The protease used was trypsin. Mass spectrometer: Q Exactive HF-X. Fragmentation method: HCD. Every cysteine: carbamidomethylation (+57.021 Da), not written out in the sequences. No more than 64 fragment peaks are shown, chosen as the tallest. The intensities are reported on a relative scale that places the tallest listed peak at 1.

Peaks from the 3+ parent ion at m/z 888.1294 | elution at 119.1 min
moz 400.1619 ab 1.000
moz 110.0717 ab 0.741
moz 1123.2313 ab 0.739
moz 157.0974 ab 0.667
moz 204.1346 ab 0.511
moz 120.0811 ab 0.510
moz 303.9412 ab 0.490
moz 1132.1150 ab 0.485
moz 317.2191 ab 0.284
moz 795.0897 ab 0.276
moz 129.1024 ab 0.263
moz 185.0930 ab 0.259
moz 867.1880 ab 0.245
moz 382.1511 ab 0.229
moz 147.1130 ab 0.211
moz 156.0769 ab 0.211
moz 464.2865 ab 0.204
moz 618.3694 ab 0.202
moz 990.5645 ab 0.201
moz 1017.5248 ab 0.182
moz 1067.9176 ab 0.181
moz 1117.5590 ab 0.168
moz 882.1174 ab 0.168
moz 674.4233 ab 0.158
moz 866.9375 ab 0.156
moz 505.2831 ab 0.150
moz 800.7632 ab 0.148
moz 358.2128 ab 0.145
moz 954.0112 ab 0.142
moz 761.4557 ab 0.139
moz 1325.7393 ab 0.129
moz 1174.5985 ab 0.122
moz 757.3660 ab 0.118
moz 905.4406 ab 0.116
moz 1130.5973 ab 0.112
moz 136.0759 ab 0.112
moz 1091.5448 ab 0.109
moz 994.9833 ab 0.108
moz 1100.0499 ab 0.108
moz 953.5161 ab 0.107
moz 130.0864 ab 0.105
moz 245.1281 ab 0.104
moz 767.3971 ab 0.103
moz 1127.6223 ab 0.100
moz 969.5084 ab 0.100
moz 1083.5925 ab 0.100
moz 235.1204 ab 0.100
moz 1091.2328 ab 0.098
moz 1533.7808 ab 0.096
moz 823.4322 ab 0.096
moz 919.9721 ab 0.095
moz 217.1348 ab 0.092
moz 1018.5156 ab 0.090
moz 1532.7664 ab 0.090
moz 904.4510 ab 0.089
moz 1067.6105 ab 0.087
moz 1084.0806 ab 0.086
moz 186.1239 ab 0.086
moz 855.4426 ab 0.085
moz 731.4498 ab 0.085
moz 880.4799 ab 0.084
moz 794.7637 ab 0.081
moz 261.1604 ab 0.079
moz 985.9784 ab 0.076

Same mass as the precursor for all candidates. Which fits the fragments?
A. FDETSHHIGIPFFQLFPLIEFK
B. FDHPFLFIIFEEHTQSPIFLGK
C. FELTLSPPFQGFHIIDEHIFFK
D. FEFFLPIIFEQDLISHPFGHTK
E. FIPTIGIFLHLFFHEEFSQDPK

B
Series b and y, matched ions: 1 for A, 19 for B, 1 for C, 2 for D and 4 for E.

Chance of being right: 0.99
Assignments:
110.07  imm(H)
120.08  imm(F)
129.10  y1-H2O
130.09  y1-NH3
147.11  y1
157.10  internal SP-CO
185.09  internal SP
186.12  y2-H2O
204.13  y2
217.13  internal PF-CO
235.12  internal HP
245.13  internal PF
261.16  internal FL
317.22  y3
358.21  internal PFL
382.15  b3-H2O
400.16  b3
464.29  y4
505.28  internal PFLF
618.37  internal PFLFI
674.42  y6
731.45  internal PFLFII
757.37  b6
761.46  y7
800.76  y20+++
823.43  y14++
882.12  precursor-H2O+++
953.52  y16++
954.01  y16++ iso1
985.98  b16-H2O++
990.56  y9
994.98  b16++
1017.52  b8
1083.59  y18++
1091.54  b18-NH3++
1100.05  b18++
1127.62  y10
1130.60  b9
1132.12  y19++
1532.77  y13
1533.78  y13 iso1